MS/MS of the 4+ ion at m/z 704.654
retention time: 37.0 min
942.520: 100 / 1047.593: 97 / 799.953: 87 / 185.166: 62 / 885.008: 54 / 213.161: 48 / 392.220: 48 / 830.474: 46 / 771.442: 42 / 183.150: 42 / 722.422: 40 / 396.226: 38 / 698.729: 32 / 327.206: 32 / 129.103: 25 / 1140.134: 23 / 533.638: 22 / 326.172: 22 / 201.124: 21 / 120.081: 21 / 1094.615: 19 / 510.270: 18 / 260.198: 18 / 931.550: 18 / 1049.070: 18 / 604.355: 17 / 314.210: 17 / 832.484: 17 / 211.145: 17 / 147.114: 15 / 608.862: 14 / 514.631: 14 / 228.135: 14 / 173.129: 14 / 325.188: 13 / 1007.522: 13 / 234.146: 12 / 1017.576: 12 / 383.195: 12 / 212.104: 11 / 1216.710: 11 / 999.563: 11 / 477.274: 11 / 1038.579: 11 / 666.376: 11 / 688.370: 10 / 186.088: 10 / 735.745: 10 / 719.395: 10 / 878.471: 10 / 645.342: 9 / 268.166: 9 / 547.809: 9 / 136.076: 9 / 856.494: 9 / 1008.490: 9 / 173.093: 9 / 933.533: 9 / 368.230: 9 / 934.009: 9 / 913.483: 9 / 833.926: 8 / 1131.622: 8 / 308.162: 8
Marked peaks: 147.114: y1, 260.198: y2, 1017.576: y8, 1216.710: y10, 608.862: y10++, 666.376: y11++, 771.442: y13++, 514.631: y13+++, 799.953: y14++, 533.638: y14+++, 856.494: y15++, 885.008: y16++, 942.520: y17++, 698.729: y19+++, 1140.134: y21++, 830.474: y23+++, 213.161: b2, 327.206: b3, 722.422: b7, 1047.593: b10, 129.103: y1-H2O, 999.563: y8-H2O, 934.009: y17-NH3++, 1038.579: y19-H2O++, 1131.622: y21-NH3++, 185.166: a2, 183.150: PL-CO internal, 186.088: GQ internal, 211.145: PL internal, 212.104: NP internal, 228.135: LN internal, 268.166: PLG internal, 325.188: LNP internal, 326.172: PID internal, 383.195: PIDG internal, 396.226: PLGQ internal, 120.081: imm(F)
Match: VLNPLGQPIDGLGPLDAKEFRPVELK
P(correct): 0.99
Competing matches: none
PTMs: none | Chemical formula: C129H211N33O37 | Bonds covered: 14 of 25 | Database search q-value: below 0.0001 | From protein: ATP synthase subunit alpha (atpA, Q72E02) | Location: 107-132 | Taxon: Nitratidesulfovibrio vulgaris | Observed mass: 2814.587 Da | Stretches of unproven order: V1-L2, P4-L5, G6-Q7, P8-I9, P14-L15, A17-K18, E19-E24

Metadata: Organisms in this study: Nitratidesulfovibrio vulgaris str. Hildenborough and Methanococcus maripaludis S2. Recorded for this sample: material: whole cells; medium: CCMA medium, anaerobic, 37 °C; time: stationary phase. Protein cleavage by trypsin. MS2 spectra: HCD, acquired on Orbitrap Exploris 480.